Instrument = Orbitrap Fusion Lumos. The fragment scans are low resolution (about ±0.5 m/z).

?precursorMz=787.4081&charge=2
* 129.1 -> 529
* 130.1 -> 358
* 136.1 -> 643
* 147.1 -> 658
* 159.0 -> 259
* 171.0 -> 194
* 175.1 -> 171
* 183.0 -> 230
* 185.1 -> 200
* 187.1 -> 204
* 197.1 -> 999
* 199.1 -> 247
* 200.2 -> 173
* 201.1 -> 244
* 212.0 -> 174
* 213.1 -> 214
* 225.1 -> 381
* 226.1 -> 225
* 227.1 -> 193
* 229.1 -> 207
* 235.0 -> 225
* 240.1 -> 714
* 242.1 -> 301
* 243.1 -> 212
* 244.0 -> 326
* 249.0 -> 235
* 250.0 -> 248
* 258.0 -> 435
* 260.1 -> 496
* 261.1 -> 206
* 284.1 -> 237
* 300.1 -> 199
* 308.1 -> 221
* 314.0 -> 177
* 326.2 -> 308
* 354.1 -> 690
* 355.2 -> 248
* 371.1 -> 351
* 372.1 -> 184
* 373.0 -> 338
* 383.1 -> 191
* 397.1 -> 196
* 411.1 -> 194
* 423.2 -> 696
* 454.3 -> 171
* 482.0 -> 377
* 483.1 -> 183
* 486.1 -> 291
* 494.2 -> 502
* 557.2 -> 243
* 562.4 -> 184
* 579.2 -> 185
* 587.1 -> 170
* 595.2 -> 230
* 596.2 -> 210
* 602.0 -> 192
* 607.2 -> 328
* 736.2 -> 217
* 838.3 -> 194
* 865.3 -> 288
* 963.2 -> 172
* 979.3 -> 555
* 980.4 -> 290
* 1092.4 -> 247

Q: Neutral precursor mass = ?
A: Take the m/z, subtract 1.00728, multiply what remains by 2, and you get 1572.802 Da.

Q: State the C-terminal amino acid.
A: Lysine, symbol K.

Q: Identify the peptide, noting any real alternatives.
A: (-17.03)-QIEQLNEELAYLK
Certainty: very high, 99%

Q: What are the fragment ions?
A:
129.1: y1-18
136.1: imm. Y
147.1: y1
197.1: a2
225.1: b2
242.1: y2-18
260.1: y2
326.2: a3
354.1: b3
423.2: y3
482.0: b4
494.2: y4
595.2: b5
607.2: y5
736.2: y6
838.3: b7
865.3: y7
979.3: y8
980.4: y8 13C
1092.4: y9

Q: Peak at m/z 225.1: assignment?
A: m/z 225.1 = b2; the first 2 residues (QI), charge 1+.

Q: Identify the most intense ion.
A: You are looking at a2 at m/z 197.1, which corresponds to the first 2 residues (QI), charge 1+, minus CO.